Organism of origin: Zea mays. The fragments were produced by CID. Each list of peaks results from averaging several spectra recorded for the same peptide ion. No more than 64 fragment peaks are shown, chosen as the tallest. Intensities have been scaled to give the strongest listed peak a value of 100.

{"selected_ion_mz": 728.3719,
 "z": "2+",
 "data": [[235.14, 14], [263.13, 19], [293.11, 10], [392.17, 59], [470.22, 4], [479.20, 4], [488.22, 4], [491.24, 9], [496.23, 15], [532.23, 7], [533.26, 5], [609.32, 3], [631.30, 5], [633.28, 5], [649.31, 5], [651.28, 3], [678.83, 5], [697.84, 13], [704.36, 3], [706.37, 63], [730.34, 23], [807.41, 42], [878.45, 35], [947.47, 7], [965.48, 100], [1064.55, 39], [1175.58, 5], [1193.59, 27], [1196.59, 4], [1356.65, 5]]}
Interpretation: VYEVSATPIFSDK
Match confidence: 99%
Alternative assignments: none
Calculated mass: 1454.7293 Da
Intensity explained: 87%
Bonds covered: 9 of 12
Order not shown by the fragments: F10-K13
Interpreted peaks:
mz,ion
235.14,a(2)+
263.13,b(2)+
293.11,internal-YE
392.17,b(3)+
479.20,y(4)-NH3+
491.24,b(4)+
496.23,y(4)+
609.32,y(5)+
631.30,b(6)-H2O+
649.31,b(6)+
678.83,y(12)++
706.37,y(6)+
807.41,y(7)+
878.45,y(8)+
947.47,y(9)-H2O+
965.48,y(9)+
1064.55,y(10)+
1175.58,y(11)-H2O+
1193.59,y(11)+
1356.65,y(12)+